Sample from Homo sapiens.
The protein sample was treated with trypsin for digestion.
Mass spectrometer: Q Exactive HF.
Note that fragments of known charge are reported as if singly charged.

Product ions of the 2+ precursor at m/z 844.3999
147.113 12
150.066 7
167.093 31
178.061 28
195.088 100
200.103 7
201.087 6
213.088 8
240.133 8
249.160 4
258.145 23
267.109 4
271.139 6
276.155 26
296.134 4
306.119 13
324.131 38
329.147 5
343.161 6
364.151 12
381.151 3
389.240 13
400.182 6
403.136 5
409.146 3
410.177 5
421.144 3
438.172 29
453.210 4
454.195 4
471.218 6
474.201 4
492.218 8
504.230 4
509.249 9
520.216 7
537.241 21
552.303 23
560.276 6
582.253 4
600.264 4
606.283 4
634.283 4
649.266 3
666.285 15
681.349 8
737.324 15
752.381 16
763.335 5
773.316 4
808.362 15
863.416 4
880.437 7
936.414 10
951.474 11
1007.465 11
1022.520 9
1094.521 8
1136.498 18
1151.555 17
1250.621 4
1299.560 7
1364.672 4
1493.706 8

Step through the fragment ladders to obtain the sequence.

In neutral form, the 2+ precursor at m/z 844.3999 has a mass of 1686.785 Da.

y series, read from the C-terminus, starting from water plus a proton (19.018):
y1 147.113: +128.095 = K
y2 276.155: +129.042 = E
y3 389.240: +113.085 = L/I
y4 552.303: +163.063 = Y
y5 681.349: +129.046 = E
y6 752.381: +71.032 = A
y7 880.437: +128.056 = Q
y8 951.474: +71.037 = A
y9 1022.520: +71.046 = A
y10 1151.555: +129.035 = E
y11 1250.621: +99.066 = V
y12 1364.672: +114.051 = N
y13 1493.706: +129.034 = E
What is left from the last y ion to MH+: 194.09 = possibly G + H, or P + P (order not shown)

We read the b series from the N-terminus, starting from a proton (1.007):
b2 195.088: +194.081 = possibly G + H (order not shown)
b3 324.131: +129.043 = E
b4 438.172: +114.041 = N
b5 537.241: +99.069 = V
b6 666.285: +129.044 = E
b7 737.324: +71.039 = A
b8 808.362: +71.038 = A
b9 936.414: +128.052 = Q
b10 1007.465: +71.051 = A
b11 1136.498: +129.033 = E
b12 1299.560: +163.062 = Y
What remains between the final b ion and the whole peptide (MH+, less water)? 370.22 = an unread stretch

That gives <gap 194.081>ENVEAAQAEYLEK; these steps do not settle the rest. Read L as L or I.

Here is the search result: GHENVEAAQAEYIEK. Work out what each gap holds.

Gap 194.081 -> GH (194.080)
Peptide mass: 1686.785 Da (calculated).

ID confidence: firm
Peak assignments:
b2	195.09
b3	324.13
a2	167.09
b4	438.17
y2	276.16
y2-H2O	258.15
y4	552.30
b5	537.24
b11	1136.50
y10	1151.56
y6	752.38
b6	666.29
b8	808.36
b7	737.32
y3	389.24
b3-H2O	306.12
y1	147.11
int(AEY)	364.15
b10	1007.47
y8	951.47
b9	936.41
y9	1022.52
a5	509.25
y5	681.35
y13	1493.71
b5-NH3	520.22
b12	1299.56
y7	880.44
int(AQ)	200.10
int(AAQ)	271.14
int(ENV)	343.16
int(EAAQ)	400.18
int(EA)	201.09
a4	410.18
int(QAE)	329.15
int(HE)	267.11
y12	1364.67
y11	1250.62
b10 2+	504.23
y7-NH3	863.42
a3	296.13
b4-NH3	421.14
b6-NH3	649.27
int(HEN)	381.15